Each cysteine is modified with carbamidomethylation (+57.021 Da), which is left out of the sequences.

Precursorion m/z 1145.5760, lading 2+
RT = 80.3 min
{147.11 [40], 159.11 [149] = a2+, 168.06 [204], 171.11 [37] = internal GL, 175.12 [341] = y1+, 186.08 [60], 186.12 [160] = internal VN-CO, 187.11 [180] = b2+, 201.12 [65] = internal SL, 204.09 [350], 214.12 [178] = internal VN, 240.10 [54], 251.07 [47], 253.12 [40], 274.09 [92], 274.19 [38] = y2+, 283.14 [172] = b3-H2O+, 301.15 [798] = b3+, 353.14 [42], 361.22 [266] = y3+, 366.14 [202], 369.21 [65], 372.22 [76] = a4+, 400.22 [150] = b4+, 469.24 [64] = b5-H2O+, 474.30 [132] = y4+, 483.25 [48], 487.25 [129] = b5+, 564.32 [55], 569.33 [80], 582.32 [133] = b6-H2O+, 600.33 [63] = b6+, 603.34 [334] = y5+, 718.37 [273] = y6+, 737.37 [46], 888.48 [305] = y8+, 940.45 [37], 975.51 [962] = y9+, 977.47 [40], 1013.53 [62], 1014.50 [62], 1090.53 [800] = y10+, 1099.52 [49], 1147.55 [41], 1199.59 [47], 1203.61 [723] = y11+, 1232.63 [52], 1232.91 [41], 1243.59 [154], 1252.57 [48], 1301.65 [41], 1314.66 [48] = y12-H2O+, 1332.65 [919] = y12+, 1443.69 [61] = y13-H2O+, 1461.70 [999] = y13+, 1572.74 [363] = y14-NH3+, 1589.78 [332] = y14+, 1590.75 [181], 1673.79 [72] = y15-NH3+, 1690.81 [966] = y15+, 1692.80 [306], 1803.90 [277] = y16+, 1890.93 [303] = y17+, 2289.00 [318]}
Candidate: SVNVSLTQEELDSGLDELSVR
Est. probability: 99%
Mods: none; Calculated monoisotopic mass: 2289.1336 Da; Error: +1.7 ppm; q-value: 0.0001; Source protein: PALM2-AKAP2 fusion protein (PALM2AKAP2, Q9Y2D5); Location: 692-712; Neutral mass: 2289.137 Da; Residues the ladder does not order: S1-V2, G14-L15

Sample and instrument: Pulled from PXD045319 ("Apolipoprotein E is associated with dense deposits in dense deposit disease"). Derived from Homo sapiens. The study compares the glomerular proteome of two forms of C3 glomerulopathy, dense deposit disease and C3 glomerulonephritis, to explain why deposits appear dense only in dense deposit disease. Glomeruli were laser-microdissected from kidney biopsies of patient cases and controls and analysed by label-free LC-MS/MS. Recorded for this sample: material: laser-microdissected glomeruli (FFPE kidney biopsy); clinical group: dense deposit disease. Protease for the digest: trypsin.